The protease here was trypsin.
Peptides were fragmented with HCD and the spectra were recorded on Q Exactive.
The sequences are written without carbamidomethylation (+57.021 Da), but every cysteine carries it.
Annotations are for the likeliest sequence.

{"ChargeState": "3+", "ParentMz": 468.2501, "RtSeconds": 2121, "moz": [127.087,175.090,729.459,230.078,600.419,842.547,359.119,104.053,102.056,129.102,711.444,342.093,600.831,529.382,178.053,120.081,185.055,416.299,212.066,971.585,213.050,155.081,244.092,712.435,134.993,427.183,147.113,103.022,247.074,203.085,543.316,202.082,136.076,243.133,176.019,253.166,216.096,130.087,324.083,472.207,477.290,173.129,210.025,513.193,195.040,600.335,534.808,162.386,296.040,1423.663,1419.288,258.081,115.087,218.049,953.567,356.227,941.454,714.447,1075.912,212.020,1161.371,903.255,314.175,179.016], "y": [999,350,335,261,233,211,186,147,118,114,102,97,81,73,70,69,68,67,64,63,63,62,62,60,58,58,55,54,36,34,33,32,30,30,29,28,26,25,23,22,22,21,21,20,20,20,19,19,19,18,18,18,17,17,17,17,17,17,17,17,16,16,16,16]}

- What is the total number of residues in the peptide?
  12 residues.

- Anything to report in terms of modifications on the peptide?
  No modification to report.

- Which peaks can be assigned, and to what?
  147.113 y1 +K, 416.299 y3 +RL, 529.382 y4 +L, 600.419 y5 +A, 729.459 y6 +E, 842.547 y7 +L, 971.585 y8 +E, 543.316 y9++ +N, 600.831 y10++ +D, 203.085 b2 +AM, 129.102 y1-H2O, 130.087 y1-NH3, 711.444 y6-H2O, 712.435 y6-NH3, 356.227 y6-H2O++, 953.567 y8-H2O, 477.290 y8-H2O++, 534.808 y9-NH3++, 175.090 a2, 359.119 internal DNE, 472.207 internal DNEL, 102.056 immonium E, 104.053 immonium M

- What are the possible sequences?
  - AMDNELEALRLK (confidence 0.99)

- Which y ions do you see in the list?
  y1, y3, y4, y5, y6, y7, y8, y9 and y10.

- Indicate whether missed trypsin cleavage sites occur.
  1, namely after R10.

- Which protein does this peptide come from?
  Periplakin isoform X1 (LOC106606188, A0ABM3EWT7), residues 964 to 975.